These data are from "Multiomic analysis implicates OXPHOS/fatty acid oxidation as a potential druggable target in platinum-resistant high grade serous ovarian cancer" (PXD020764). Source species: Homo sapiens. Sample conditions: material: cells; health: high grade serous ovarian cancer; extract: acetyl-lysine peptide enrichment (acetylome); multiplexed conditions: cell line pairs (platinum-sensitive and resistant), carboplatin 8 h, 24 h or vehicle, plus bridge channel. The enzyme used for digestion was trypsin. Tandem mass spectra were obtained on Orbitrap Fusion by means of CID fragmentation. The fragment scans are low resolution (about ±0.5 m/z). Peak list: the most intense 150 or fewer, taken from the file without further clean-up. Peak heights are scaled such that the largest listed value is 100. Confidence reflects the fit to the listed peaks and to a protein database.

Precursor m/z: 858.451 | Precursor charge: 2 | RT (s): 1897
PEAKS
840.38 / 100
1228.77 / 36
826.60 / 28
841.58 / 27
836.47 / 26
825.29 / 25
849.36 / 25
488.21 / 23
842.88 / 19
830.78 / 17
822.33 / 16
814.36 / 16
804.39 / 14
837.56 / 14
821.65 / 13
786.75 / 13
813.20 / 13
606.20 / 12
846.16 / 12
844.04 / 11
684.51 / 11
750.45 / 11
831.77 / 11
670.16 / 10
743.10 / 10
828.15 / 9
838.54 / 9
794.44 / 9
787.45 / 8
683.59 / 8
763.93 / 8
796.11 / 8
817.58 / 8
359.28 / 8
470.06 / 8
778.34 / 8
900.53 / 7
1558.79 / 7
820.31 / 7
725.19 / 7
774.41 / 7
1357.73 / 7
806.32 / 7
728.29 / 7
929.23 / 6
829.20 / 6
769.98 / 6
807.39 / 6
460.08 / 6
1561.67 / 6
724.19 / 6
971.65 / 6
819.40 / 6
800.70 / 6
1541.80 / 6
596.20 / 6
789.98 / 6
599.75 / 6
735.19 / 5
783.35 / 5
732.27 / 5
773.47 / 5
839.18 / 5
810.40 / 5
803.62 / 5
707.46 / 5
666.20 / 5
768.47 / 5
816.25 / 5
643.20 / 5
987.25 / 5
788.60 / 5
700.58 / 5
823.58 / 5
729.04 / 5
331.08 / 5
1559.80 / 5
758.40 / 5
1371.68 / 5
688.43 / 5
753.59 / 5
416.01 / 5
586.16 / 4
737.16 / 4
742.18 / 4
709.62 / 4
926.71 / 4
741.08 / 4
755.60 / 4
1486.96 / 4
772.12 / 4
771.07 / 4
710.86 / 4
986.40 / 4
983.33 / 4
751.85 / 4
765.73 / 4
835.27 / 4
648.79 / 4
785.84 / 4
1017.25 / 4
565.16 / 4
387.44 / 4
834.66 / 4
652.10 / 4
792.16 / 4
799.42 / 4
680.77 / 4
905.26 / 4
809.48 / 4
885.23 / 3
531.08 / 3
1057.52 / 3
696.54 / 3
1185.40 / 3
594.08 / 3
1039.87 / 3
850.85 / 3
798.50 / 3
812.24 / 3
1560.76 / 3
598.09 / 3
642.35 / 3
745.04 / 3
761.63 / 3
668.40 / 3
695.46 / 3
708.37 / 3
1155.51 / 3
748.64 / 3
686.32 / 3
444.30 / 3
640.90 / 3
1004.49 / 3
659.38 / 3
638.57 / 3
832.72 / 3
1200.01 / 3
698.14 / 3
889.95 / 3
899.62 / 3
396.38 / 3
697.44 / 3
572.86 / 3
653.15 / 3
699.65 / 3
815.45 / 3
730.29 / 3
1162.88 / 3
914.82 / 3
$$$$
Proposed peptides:
* [TMT6plex]-EEPC[Carbamidomethyl]ALGAQSVK[Acetyl]R: near certain, 99%
Formula: C69[13C]4H123N20[15N]O24S
Calculated monoisotopic mass: 1714.8875 Da
Neutral mass: 1714.887 Da
Residues whose order the peaks leave open: P3-C4, Q9-S10
Annotated peaks: 1228.77 [y11] | 849.36 [parent-H2O^2] | 488.21 [b2] | 787.45 [y7] | 359.28 [b1] | 900.53 [y8] | 1357.73 [y12] | 971.65 [y9] | 1541.80 [b12] | 788.60 [y7 13C] | 1371.68 [b11] | 986.40 [b7] | 1057.52 [b8] | 444.30 [y3] | 659.38 [y5]